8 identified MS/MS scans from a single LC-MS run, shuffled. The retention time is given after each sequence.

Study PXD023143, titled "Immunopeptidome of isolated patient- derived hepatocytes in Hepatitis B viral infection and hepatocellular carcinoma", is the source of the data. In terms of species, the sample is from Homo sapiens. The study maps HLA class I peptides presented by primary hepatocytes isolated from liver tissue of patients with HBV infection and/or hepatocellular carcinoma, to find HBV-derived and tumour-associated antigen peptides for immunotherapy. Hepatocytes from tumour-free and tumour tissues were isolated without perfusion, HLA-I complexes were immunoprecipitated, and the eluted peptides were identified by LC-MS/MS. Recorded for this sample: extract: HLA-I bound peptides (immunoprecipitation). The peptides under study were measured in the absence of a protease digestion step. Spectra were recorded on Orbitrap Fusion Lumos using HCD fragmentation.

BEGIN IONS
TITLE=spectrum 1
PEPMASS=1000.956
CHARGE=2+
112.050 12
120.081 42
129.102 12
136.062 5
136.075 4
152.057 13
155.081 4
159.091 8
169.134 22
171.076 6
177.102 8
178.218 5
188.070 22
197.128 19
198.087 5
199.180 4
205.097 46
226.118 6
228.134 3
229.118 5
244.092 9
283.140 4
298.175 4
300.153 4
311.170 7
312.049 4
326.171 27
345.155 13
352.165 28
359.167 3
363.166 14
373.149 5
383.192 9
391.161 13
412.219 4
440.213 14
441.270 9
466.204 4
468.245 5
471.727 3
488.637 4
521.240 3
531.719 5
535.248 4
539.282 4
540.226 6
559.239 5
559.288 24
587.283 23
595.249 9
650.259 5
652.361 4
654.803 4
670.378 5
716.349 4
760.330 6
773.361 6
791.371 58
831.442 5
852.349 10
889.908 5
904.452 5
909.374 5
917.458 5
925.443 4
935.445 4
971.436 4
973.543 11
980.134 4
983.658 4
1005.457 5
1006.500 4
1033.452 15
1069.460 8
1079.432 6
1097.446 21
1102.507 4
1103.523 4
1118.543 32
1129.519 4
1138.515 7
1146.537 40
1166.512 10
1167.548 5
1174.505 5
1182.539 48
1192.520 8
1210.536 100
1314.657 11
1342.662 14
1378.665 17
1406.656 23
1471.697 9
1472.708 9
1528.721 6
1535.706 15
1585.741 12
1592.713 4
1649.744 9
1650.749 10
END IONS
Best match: SDRSGM[Oxidation]TTGSTLPVEGGFW (confident)
Assigned peaks:
120.081 immonium F
159.091 immonium W
205.097 y1
244.092 EGG internal
326.171 PVE internal
352.165 y2
359.167 b3
383.192 PVEG internal
391.161 EGGF internal
440.213 PVEGG internal
466.204 y4
540.226 b11-H2O++
587.283 PVEGGF internal
595.249 y5
650.259 b6
773.361 y7-H2O
791.371 y7
852.349 b8
889.908 b18-H2O++
904.452 y8
909.374 b9
1033.452 b11-CH4SO
1069.460 a11
1079.432 b11-H2O
1097.446 b11
1146.537 b12-CH4SO
1182.539 a12
1192.520 b12-H2O
1210.536 b12
1342.662 b14-CH4SO
1378.665 a14
1406.656 b14
1471.697 b15-CH4SO
1472.708 b15-CH4SO M+1
1528.721 b16-CH4SO
1535.706 b15
1585.741 b17-CH4SO
1592.713 b16
1649.744 b17
1650.749 b17 M+1
Recorded at 80.9 min

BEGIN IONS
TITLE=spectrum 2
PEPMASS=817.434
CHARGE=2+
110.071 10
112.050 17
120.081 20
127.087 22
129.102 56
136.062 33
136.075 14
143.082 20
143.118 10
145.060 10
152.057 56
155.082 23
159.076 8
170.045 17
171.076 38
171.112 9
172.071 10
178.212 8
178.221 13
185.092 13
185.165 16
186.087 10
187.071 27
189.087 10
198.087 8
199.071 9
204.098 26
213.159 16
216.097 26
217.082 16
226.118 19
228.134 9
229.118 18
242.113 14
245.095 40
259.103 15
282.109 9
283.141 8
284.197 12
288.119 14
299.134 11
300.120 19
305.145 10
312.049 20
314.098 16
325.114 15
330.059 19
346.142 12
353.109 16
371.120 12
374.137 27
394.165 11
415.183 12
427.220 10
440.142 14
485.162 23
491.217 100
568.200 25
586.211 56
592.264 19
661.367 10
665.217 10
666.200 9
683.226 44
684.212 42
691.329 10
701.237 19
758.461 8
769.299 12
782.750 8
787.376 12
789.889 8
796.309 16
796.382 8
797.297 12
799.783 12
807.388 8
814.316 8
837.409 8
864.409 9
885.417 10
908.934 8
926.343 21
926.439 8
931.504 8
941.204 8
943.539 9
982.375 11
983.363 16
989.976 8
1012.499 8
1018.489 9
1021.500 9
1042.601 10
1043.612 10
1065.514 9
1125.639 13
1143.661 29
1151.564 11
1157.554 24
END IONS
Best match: VLAAQKFGQVTPM[Oxidation]EV (confident)
Assigned peaks:
120.081 immonium F
185.165 a2
213.159 b2
229.118 y2-H2O
284.197 b3
394.165 y3
427.220 y4-CH4SO
491.217 y4
592.264 y5
691.329 y6
758.461 b7
943.539 b9
1042.601 b10
1043.612 b10 M+1
1125.639 b11-H2O
1143.661 b11
1151.564 y10
Recorded at 63.4 min

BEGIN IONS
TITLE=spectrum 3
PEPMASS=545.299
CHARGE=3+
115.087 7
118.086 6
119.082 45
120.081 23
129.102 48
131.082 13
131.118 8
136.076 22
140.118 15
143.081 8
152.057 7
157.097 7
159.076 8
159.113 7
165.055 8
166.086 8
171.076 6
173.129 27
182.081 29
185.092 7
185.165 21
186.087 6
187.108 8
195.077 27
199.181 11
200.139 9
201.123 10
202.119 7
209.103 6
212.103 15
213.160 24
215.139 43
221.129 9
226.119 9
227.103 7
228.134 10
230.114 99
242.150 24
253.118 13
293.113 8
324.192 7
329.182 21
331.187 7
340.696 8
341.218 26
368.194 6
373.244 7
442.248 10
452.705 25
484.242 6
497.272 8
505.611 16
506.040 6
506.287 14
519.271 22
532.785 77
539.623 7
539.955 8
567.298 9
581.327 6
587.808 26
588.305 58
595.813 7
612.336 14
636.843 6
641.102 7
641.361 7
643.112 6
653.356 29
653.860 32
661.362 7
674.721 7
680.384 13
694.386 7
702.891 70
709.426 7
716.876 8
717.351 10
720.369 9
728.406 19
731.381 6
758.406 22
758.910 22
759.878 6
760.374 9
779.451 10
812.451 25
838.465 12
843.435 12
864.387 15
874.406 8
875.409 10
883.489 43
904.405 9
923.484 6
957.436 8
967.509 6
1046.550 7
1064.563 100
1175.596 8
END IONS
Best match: TQVLQPEEKKTVAY (confident)
Assigned peaks:
136.076 immonium Y
182.081 y1
202.119 a2
212.103 b2-H2O
230.114 b2
253.118 y2
329.182 b3
341.218 QVL internal
484.242 PEEK internal
532.785 y9++
539.623 prec-NH3+++
539.955 prec-NH3+++ M+1
581.327 y5
587.808 y10-H2O++
588.305 y10-NH3++
612.336 PEEKK internal
653.356 y11++
653.860 y11++ M+1
702.891 y12++
709.426 y6
758.406 y13-NH3++
758.910 y13-NH3++ M+1
838.465 y7
967.509 y8
1046.550 y9-H2O
1064.563 y9
1175.596 y10-NH3
Recorded at 45.0 min

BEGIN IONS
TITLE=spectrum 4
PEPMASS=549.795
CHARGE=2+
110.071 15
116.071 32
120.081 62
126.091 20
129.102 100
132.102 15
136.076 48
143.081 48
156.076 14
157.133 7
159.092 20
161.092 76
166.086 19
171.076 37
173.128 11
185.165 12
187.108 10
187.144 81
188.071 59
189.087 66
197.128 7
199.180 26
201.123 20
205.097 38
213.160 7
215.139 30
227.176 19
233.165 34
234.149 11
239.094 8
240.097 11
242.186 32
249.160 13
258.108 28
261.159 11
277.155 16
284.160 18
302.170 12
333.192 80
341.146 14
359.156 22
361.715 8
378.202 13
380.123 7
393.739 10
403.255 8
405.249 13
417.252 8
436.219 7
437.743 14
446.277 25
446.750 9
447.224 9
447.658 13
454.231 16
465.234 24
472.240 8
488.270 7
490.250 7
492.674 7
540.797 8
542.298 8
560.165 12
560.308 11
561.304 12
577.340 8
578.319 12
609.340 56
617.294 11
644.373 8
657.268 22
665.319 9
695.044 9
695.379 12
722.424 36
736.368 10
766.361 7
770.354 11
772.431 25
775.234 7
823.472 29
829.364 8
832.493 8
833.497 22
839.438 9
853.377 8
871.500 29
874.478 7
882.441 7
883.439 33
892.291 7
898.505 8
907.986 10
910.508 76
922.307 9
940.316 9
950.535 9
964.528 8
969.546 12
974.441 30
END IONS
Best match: STSTLYLKW (confident)
Assigned peaks:
136.076 immonium Y
159.092 immonium W
161.092 a2
171.076 b2-H2O
189.087 b2
205.097 y1
258.108 b3-H2O
284.160 STL-H2O internal
302.170 STL internal
333.192 y2
359.156 b4-H2O
361.715 y5++
378.202 TLY internal
405.249 YLK internal
446.277 y3
446.750 y7-H2O++
465.234 STLY internal
472.240 b5-H2O
490.250 b5
609.340 y4
722.424 y5
823.472 y6
910.508 y7
Recorded at 75.2 min

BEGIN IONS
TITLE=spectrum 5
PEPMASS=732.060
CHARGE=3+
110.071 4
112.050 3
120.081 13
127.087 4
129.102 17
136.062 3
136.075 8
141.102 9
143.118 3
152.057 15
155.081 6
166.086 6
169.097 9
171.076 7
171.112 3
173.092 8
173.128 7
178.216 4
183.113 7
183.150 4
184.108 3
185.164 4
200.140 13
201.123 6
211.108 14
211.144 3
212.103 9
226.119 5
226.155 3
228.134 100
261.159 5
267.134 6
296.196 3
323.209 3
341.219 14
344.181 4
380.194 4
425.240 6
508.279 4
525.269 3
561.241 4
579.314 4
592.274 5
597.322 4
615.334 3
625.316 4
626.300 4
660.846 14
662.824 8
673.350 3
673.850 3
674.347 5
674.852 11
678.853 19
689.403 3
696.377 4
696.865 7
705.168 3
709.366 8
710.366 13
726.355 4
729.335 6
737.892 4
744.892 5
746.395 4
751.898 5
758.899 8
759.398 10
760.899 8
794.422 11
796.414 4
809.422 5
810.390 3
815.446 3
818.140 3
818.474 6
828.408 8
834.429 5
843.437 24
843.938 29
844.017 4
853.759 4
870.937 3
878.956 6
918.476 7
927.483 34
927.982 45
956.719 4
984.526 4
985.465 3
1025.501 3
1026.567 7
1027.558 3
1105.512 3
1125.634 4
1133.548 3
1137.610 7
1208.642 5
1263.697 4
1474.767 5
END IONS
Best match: INLPAPNPDHVGGYKLAVATF (confident)
Assigned peaks:
110.071 immonium H
120.081 immonium F
136.075 immonium Y
166.086 y1
200.140 a2
211.108 b2-NH3
228.134 b2
267.134 y2
323.209 b3-H2O
341.219 b3
380.194 PAPN internal
508.279 y5
561.241 PNPDH internal
592.274 PAPNPD internal
737.892 y14++
834.429 y16-H2O++
843.437 y16++
843.938 y16++ M+1
878.956 y17++
918.476 y18-H2O++
927.483 y18++
927.982 y18++ M+1
1026.567 y10
1125.634 y11
1474.767 y14
Recorded at 79.6 min

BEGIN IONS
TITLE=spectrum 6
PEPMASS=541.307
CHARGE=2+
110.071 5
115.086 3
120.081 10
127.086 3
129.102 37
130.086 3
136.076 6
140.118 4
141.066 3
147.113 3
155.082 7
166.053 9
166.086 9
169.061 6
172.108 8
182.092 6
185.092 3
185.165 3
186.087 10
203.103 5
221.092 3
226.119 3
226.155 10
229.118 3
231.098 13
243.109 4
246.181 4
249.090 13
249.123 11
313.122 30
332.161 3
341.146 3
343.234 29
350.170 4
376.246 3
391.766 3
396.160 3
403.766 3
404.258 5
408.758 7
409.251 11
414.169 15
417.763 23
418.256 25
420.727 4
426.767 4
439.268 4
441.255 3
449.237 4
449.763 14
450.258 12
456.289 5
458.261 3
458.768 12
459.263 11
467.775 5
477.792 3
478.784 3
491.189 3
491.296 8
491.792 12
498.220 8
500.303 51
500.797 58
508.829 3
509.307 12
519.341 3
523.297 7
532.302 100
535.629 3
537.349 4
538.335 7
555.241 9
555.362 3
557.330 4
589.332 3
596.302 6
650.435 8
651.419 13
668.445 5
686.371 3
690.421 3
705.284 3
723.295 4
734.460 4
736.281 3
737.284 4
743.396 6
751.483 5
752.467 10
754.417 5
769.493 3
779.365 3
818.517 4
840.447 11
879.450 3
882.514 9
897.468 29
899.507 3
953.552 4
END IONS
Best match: QAKKVITM[Oxidation]F (confident)
Assigned peaks:
120.081 immonium F
166.086 y1
172.108 a2
182.092 b2-H2O
249.123 y2-CH4SO
313.122 y2
350.170 y3-CH4SO
376.246 b7-H2O++
396.160 y3-H2O
414.169 y3
439.268 b4-NH3
449.763 b8-H2O++
450.258 b8-NH3++
456.289 b4
458.768 b8++
509.307 prec-CH4SO++
532.302 prec-H2O++
537.349 b5-H2O
538.335 b5-NH3
555.362 b5
650.435 b6-H2O
651.419 b6-NH3
668.445 b6
690.421 y6-CH4SO
751.483 b7-H2O
752.467 b7-NH3
754.417 y6
769.493 b7
818.517 y7-CH4SO
882.514 y7
899.507 b8-NH3
953.552 y8
Recorded at 42.5 min

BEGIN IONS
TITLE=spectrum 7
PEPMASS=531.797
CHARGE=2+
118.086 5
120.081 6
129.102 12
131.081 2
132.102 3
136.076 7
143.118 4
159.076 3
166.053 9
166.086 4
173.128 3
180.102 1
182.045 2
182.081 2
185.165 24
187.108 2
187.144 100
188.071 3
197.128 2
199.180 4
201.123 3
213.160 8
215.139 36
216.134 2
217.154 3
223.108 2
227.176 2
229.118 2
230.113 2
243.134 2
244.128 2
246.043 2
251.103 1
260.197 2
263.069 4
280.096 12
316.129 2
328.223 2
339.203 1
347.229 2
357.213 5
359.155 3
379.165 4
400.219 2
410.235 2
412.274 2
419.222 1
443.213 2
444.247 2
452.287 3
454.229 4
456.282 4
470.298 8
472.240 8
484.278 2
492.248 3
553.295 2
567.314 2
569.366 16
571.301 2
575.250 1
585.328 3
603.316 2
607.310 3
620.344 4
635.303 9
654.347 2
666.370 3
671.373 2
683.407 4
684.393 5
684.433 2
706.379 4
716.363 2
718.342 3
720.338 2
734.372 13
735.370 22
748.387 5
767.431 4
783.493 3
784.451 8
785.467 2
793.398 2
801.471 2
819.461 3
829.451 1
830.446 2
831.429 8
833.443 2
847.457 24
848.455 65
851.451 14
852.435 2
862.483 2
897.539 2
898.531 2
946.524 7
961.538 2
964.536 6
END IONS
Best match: TLLDKLVNM[Oxidation] (confident)
Assigned peaks:
166.053 y1
187.144 a2
197.128 b2-H2O
199.180 LL-CO internal
201.123 LD-CO internal
215.139 b2
216.134 DK-CO internal
227.176 LL internal
229.118 LD internal
244.128 DK internal
263.069 y2-NH3
280.096 y2
328.223 b3
357.213 LDK internal
379.165 y3
456.282 DKLV internal
470.298 LLDK internal
492.248 y4
603.316 y5-NH3
620.344 y5
671.373 y6-CH4SO
684.433 b6
718.342 y6-NH3
735.370 y6
783.493 b7
784.451 y7-CH4SO
830.446 y7-H2O
831.429 y7-NH3
848.455 y7
897.539 b8
961.538 y8
Probably co-isolated: VLDDKLYVV, 2+, precursor 532.31. Ions: y1 118.086, b2 213.160, y2 217.154, b4 443.213, b6 684.393, b7 847.457, y7 851.451, b8 946.524, y8 964.536
Recorded at 70.4 min

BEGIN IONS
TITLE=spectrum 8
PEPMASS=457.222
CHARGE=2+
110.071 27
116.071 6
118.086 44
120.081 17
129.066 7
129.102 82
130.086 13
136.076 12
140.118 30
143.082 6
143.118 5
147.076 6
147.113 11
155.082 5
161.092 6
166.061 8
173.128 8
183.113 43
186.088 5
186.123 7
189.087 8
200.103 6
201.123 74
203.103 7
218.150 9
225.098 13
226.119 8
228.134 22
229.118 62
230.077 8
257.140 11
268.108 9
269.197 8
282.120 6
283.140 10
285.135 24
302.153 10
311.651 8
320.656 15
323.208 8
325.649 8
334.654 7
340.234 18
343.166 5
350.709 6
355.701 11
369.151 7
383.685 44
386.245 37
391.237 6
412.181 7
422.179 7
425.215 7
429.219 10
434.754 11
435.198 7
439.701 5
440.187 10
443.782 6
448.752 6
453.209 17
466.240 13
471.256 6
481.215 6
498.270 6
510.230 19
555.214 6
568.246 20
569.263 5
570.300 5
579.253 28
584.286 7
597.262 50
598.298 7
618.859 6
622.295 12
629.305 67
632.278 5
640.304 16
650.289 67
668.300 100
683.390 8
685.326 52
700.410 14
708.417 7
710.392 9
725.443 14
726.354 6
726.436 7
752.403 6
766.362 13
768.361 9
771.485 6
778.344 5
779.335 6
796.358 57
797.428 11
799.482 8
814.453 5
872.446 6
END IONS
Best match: DLSHGSAQV (confident)
Assigned peaks:
110.071 immonium H
118.086 y1
201.123 a2
228.134 y2-H2O
229.118 b2
282.120 SHG internal
325.649 b7-H2O++
334.654 b7++
343.166 y7++
369.151 SHGS internal
425.215 a4
435.198 b4-H2O
453.209 b4
510.230 b5
569.263 a6
579.253 b6-H2O
597.262 b6
598.298 y6
640.304 a7
650.289 b7-H2O
668.300 b7
685.326 y7
768.361 a8
778.344 b8-H2O
779.335 b8-NH3
796.358 b8
Recorded at 37.6 min